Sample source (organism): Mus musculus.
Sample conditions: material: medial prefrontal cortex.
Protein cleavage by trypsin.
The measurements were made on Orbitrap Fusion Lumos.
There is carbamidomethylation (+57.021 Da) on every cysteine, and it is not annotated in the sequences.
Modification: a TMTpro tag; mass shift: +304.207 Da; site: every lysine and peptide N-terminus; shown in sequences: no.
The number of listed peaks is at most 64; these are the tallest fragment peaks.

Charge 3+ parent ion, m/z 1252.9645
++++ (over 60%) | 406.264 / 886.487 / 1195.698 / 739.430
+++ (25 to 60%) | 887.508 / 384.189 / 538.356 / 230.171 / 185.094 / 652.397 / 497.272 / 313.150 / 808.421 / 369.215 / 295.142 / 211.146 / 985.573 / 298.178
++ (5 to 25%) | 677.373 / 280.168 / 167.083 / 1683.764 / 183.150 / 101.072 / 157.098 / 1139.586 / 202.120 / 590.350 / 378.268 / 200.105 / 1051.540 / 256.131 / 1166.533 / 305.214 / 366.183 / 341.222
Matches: {"TPSSMENDSSNLDPSQAPSLAQPLVFSNSK": "90%"}
Modifications: only the fixed ones | Precursor error: -2.5 ppm | Explained intensity: 84% | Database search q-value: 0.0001 | Neutral mass: 3755.872 Da | Stretches of unproven order: P2-S3, E6-D8, S9-Q22, P23-L24, S29-K30
Peak labels: 101.072 immonium Q | 157.098 int(PS-CO) | 167.083 int(PS-H2O) | 183.150 int(PL-CO) | 185.094 int(PS) | 200.105 int(QA) | 211.146 int(PL) | 256.131 int(APS) | 280.168 int(PSL-H2O) | 295.142 int(PSQ-H2O) | 298.178 int(PSL) | 305.214 tag ion | 313.150 int(PSQ) | 369.215 int(APSL) | 378.268 a1+ | 384.189 int(PSQA) | 406.264 b1+ | 497.272 int(PSLAQ) | 538.356 y2+ | 590.350 b3+ | 652.397 y3+ | 677.373 b4+ | 739.430 y4+ | 808.421 b5+ | 886.487 y5+ | 985.573 y6+ | 1166.533 b8+ | 1195.698 y8+